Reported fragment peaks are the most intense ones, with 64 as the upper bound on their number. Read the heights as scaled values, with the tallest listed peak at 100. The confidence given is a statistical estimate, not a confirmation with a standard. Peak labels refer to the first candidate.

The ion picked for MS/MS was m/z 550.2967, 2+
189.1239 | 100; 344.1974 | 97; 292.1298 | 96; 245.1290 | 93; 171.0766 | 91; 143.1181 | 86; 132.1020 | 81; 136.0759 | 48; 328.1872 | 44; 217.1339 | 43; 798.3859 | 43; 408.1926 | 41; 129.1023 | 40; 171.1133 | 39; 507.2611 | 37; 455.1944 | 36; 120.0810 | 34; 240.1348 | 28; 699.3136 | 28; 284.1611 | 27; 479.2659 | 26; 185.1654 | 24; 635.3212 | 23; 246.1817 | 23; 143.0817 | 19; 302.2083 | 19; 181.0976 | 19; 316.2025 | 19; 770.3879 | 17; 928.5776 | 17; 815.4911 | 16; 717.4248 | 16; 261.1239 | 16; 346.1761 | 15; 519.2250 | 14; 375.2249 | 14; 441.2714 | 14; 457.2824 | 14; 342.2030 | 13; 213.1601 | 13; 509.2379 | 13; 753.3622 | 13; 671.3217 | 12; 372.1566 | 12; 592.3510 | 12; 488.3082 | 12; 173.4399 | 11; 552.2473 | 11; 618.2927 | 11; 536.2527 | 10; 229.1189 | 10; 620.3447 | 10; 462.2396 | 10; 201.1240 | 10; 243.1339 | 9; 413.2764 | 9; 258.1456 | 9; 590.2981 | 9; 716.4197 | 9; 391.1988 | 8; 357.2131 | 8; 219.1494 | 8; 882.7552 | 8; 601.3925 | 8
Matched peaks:
| m/z | ion |
|---|---|
| 120.0810 | F immonium |
| 132.1020 | y1 |
| 136.0759 | Y immonium |
| 171.1133 | y2-H2O |
| 189.1239 | y2 |
| 292.1298 | b2 |
| 302.2083 | y3 |
| 344.1974 | int. PFV |
| 408.1926 | int. YPF |
| 455.1944 | b3 |
| 457.2824 | int. PFVL |
| 507.2611 | int. YPFV |
| 536.2527 | int. QYPF |
| 552.2473 | b4 |
| 671.3217 | a5 |
| 699.3136 | b5 |
| 770.3879 | a6 |
| 798.3859 | b6 |
Candidate peptides:
1) YQYPFVLGL | very strong
Formula: C56H78N10O13
Monoisotopic mass: 1098.5750 Da
Matched intensity: 44%
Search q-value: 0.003
Neutral mass: 1098.579 Da
Stretches of unproven order: Y1-Q2

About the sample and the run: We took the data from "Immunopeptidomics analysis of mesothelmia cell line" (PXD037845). Sample origin: Homo sapiens. Undigested sample; no protease applied. Recorded on Orbitrap Fusion.